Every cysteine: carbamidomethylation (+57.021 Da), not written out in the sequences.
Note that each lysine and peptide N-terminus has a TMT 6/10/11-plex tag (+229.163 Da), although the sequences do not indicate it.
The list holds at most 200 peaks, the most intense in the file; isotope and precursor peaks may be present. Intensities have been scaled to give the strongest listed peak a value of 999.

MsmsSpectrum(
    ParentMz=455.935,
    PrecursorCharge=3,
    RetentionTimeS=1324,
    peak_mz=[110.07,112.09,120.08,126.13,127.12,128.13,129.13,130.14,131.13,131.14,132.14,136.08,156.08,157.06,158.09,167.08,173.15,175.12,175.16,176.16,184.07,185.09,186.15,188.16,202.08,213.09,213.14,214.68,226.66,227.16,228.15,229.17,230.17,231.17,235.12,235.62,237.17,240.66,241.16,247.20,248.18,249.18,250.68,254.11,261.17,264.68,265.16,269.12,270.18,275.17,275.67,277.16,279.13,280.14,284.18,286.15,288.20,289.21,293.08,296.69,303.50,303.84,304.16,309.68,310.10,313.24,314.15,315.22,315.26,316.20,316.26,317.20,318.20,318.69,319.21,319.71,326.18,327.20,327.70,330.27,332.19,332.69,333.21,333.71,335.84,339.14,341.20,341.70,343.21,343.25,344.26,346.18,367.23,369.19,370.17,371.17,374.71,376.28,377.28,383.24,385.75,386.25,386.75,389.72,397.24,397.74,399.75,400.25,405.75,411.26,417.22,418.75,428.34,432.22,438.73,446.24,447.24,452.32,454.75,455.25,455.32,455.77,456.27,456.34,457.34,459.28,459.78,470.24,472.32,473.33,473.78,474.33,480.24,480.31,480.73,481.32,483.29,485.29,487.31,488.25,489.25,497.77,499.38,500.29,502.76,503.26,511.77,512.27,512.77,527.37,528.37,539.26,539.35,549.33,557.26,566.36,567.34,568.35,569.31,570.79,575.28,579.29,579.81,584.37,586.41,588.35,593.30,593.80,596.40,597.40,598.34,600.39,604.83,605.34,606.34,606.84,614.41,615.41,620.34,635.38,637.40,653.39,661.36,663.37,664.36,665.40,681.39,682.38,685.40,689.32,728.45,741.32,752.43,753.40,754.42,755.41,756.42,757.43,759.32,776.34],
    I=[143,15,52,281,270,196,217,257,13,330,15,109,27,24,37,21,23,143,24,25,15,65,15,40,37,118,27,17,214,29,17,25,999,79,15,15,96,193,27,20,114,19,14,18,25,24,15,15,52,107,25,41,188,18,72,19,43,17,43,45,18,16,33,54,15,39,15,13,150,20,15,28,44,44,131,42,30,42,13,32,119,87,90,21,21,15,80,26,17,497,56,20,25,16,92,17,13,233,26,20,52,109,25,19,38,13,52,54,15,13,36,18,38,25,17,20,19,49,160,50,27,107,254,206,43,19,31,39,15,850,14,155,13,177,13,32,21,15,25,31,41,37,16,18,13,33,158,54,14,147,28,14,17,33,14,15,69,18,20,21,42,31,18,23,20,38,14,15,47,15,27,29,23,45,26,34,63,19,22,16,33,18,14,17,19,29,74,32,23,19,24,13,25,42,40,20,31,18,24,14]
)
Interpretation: LHSNPDPK
Reliability: 99%
Alternative assignments: none in contention
PTMs: only the fixed ones
Calculated monoisotopic mass: 1364.7818 Da
Backbone bonds with an ion: 7 of 7
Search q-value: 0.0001
Protein match: Kinesin-like protein KIF15 (Kif15, Q6P9L6)
Position in protein: 61-68
Protein's organism: Mus musculus
Interpreted peaks:
- H immonium, 110.07
- reporter, 126.13
- reporter, 127.12
- reporter, 128.13
- reporter, 129.13
- reporter, 130.14
- reporter, 131.14
- reporter M+1, 132.14
- tag ion, 230.17
- tag ion M+1, 231.17
- y2²⁺, 237.17
- b2²⁺, 240.66
- b2²⁺ M+1, 241.16
- b3-H2O²⁺, 275.17
- b3-H2O²⁺ M+1, 275.67
- b3²⁺, 284.18
- a1, 315.26
- a1 M+1, 316.26
- b4-H2O²⁺, 332.19
- b4-NH3²⁺, 332.69
- internal HSN, 339.14
- b4²⁺, 341.20
- b4²⁺ M+1, 341.70
- b1, 343.25
- b1 M+1, 344.26
- y1, 376.28
- y1 M+1, 377.28
- b5²⁺, 389.72
- b6-NH3²⁺, 438.73
- a2, 452.32
- y2-H2O, 455.32
- y2, 473.33
- y2 M+1, 474.33
- b2, 480.31
- b2 M+1, 481.32
- a3, 539.35
- b3-H2O, 549.33
- b3, 567.34
- b3 M+1, 568.35
- y3, 588.35
- a4, 653.39
- b4-H2O, 663.37
- b4-NH3, 664.36
- b4, 681.39
- y4, 685.40

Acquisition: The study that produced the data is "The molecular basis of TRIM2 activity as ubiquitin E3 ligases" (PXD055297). Species in the dataset: Homo sapiens and Mus musculus. Experimental condition: method: TMT isobaric labelling, high pH reversed-phase fractionation, nanoLC-MS/MS DDA; fraction: fraction 11. The digest was prepared with trypsin. Precursors were fragmented using HCD.